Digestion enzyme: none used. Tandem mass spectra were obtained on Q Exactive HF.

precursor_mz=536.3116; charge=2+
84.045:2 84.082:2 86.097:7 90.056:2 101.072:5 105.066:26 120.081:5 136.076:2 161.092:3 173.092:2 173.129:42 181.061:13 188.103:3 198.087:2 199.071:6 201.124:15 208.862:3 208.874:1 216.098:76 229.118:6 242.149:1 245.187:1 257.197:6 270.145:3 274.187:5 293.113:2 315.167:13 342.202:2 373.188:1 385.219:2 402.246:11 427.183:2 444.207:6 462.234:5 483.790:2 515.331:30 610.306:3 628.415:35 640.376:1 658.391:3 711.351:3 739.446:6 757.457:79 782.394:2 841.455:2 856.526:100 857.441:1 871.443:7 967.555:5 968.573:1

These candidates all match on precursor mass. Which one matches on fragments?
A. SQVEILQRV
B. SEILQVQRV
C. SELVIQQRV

Candidate A: SQVEILQRV. b and y ions matched to peaks: 9 for A, 2 for B and 2 for C.

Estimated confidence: secure
Annotation: 856.526 y7+ | 757.457 y6+ | 216.098 b2+ | 628.415 y5+ | 515.331 y4+ | 201.124 int. VE-CO | 315.167 b3+ | 402.246 y3+ | 86.097 immonium L/I | 739.446 y6-H2O+ | 199.071 b2-NH3+ | 229.118 int. VE | 444.207 b4+ | 274.187 y2+ | 967.555 y8-NH3+ | 101.072 immonium Q | 188.103 a2+ | 385.219 y3-NH3+ | 483.790 y8-H2O++ | 198.087 b2-H2O+ | 427.183 b4-NH3+ | 342.202 int. VEI | 84.045 immonium E-H2O | 242.149 int. LQ